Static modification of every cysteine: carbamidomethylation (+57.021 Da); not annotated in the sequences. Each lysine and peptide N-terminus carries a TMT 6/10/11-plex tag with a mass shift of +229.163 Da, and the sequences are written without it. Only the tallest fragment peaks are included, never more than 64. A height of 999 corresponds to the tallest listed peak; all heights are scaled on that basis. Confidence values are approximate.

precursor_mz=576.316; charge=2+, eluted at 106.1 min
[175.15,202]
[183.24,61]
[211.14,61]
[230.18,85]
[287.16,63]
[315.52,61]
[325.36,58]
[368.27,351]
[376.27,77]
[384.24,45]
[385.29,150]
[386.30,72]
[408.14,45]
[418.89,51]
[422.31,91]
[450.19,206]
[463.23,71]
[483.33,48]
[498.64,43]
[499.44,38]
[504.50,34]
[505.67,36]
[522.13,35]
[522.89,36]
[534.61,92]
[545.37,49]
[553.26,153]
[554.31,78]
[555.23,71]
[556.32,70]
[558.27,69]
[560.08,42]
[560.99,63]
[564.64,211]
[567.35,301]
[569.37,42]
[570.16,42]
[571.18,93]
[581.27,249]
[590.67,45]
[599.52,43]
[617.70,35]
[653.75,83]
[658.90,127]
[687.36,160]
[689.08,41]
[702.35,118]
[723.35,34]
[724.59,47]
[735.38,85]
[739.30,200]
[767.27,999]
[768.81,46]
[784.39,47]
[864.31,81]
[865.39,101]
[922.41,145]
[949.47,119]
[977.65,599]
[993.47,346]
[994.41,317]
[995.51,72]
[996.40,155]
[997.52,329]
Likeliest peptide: GYMWPLR [0.99]
Mods: only the fixed ones
Monoisotopic mass: 1150.6160 Da
Bonds covered: 6 of 6
Measured neutral mass: 1150.617 Da
Residues the ladder does not order: none
Fragment ions:
175.15  y1
287.16  b1
368.27  y3-NH3
385.29  y3
422.31  a2
450.19  b2
553.26  a3
567.35  precursor-H2O++
571.18  y4
581.27  b3
702.35  y5
739.30  a4
767.27  b4
864.31  b5
865.39  y6
949.47  a6
977.65  b6

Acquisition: The sample comes from Paratrimastix pyriformis. Conditions of this sample: material: cells; tmt channels: differential centrifugation subcellular fractions (LOPIT). The proteins were cleaved with trypsin. Run on Orbitrap Fusion, fragmented with CID. The fragment scans are low resolution (about ±0.5 m/z).